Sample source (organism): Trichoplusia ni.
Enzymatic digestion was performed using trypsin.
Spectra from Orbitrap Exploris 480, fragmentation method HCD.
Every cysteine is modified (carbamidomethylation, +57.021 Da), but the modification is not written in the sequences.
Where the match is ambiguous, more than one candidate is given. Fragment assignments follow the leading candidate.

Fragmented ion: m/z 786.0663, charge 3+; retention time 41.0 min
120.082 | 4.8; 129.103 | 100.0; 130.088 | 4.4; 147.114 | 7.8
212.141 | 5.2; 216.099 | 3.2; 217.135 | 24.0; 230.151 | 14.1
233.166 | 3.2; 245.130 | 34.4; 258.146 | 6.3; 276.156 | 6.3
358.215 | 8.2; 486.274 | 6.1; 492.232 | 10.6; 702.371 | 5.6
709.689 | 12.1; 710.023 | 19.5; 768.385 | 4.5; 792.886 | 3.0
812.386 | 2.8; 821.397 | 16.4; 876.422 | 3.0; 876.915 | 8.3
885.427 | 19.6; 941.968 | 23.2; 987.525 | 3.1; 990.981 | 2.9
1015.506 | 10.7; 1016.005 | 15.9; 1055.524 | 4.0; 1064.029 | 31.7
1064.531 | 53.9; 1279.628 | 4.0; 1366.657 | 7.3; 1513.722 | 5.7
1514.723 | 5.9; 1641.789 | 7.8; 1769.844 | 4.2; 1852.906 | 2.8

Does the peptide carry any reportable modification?
Modifications to report: none.

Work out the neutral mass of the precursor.
First m/z − 1.00728, then × 3: 2355.177 Da.

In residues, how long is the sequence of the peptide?
It contains 20 residues.

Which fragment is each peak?
147.114 y(1) +K | 276.156 y(2) +E | 492.232 y(4) +SE | 702.371 y(6) +PI | 987.525 y(8) +RE | 1279.628 y(10) +YE | 1366.657 y(11) +S | 1513.722 y(12) +F | 792.886 y(13)²⁺ +A | 1641.789 y(14) +G | 821.397 y(14)²⁺ | 1769.844 y(15) +Q | 885.427 y(15)²⁺ | 941.968 y(16)²⁺ +I | 1015.506 y(17)²⁺ +F | 1064.029 y(18)²⁺ +P | 709.689 y(18)³⁺ | 230.151 b(2) +TK | 358.215 b(6)²⁺ | 129.103 y(1)-H2O | 130.088 y(1)-NH3 | 258.146 y(2)-H2O | 812.386 y(14)-H2O²⁺ | 876.422 y(15)-H2O²⁺ | 876.915 y(15)-NH3²⁺ | 1055.524 y(18)-NH3²⁺ | 212.141 b(2)-H2O | 217.135 int PF-CO | 245.130 int PF | 486.274 int PFIQ | 120.082 F immonium | 710.023 y(18)³⁺ 13C | 1016.005 y(17)²⁺ 13C | 1064.531 y(18)²⁺ 13C | 1514.723 y(12) 13C

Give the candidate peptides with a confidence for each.
TKPFIQGAFSYEREPISEEK
ID confidence: 99%